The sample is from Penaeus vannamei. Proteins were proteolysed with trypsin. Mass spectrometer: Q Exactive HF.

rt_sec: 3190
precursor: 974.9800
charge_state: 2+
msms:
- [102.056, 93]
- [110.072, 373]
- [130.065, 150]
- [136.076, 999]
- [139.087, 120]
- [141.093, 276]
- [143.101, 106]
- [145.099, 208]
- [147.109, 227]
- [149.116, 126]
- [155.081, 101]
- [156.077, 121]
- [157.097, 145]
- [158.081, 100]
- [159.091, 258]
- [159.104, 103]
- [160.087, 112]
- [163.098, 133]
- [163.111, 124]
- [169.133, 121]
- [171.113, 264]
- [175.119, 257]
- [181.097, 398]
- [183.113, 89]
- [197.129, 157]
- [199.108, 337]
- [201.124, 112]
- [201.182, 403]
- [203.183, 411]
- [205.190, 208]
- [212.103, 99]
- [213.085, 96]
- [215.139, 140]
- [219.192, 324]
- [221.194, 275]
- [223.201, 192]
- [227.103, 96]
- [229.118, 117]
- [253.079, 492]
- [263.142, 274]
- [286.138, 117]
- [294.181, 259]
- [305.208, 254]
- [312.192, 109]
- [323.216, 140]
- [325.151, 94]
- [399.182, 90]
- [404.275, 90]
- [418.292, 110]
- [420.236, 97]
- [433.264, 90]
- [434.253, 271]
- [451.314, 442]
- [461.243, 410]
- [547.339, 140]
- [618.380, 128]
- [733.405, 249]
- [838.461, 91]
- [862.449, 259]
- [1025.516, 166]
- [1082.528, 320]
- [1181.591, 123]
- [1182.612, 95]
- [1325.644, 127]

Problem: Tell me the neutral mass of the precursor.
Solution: Result 1947.945 Da; calc: (m/z − 1.00728) × 2.

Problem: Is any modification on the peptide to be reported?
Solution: Yes. Mods: an iTRAQ 8-plex tag on the N-terminus.

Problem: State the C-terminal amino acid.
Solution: Residue: methionine (M).

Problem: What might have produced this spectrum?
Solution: [iTRAQ8plex]-ELADEYGVSGYPTLM
Est. probability: 99%
Competing matches: none found

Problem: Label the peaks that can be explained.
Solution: 136.076: imm. Y, 461.243: y(4), 1082.528: b(7), 263.142: y(2), 434.253: b(1), 862.449: b(5), 294.181: internal-PTL-H2O, 733.405: b(4), 1025.516: b(6), 547.339: b(2), 618.380: b(3), 1325.644: b(10), 1181.591: b(8), 312.192: internal-PTL, 102.056: imm. E

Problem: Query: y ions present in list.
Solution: y2 and y4.

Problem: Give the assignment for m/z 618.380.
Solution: The peak at m/z 618.380 belongs to b(3), i.e. the first 3 residues (ELA), charge 1+.